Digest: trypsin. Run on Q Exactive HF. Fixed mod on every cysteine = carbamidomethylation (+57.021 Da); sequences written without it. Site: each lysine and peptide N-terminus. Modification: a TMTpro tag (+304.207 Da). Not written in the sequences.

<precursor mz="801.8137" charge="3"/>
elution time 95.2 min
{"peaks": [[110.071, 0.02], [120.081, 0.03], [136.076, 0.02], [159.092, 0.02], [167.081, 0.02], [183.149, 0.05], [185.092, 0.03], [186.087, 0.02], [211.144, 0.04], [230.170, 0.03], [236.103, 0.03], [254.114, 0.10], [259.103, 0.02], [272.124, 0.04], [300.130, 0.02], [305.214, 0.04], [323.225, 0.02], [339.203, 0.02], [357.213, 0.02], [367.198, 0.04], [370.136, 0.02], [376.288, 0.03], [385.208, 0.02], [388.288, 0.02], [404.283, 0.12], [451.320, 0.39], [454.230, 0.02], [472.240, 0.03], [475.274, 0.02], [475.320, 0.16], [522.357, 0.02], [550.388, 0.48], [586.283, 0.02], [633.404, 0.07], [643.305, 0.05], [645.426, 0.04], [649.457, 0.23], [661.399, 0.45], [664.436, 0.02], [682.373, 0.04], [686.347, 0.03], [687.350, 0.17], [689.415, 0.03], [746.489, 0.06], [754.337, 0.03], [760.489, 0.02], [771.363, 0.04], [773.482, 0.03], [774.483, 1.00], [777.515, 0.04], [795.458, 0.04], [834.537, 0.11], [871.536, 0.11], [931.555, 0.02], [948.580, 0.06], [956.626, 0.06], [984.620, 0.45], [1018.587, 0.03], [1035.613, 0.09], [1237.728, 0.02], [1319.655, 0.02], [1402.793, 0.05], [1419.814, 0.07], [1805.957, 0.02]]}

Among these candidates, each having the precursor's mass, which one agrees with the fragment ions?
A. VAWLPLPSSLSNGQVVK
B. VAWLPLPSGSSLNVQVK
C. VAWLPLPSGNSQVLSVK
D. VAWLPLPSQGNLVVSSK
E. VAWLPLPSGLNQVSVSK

Answer: A
Count of matched b and y ions: 14 for A, 10 for B, 9 for C, 8 for D and 8 for E.

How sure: 99%
Peak identities: 159.092: Imm-W; 167.081: internal PS-H2O; 183.149: internal LP-CO; 185.092: internal PS; 186.087: internal GQ; 211.144: internal LP; 254.114: internal PSS-H2O; 259.103: internal SNG; 272.124: internal PSS; 300.130: internal NGQ; 305.214: tag ion; 376.288: a1; 385.208: internal LPSS; 404.283: b1; 451.320: y1; 472.240: internal PSSLS; 475.320: b2; 550.388: y2; 586.283: internal PSSLSN; 633.404: a3; 649.457: y3; 661.399: b3; 746.489: a4; 760.489: y4-NH3; 774.483: b4; 777.515: y4; 834.537: y5; 871.536: b5; 931.555: y6-NH3; 948.580: y6; 956.626: a6; 984.620: b6; 1018.587: y7-NH3; 1035.613: y7; 1237.728: b9-H2O; 1402.793: y11-NH3; 1419.814: y11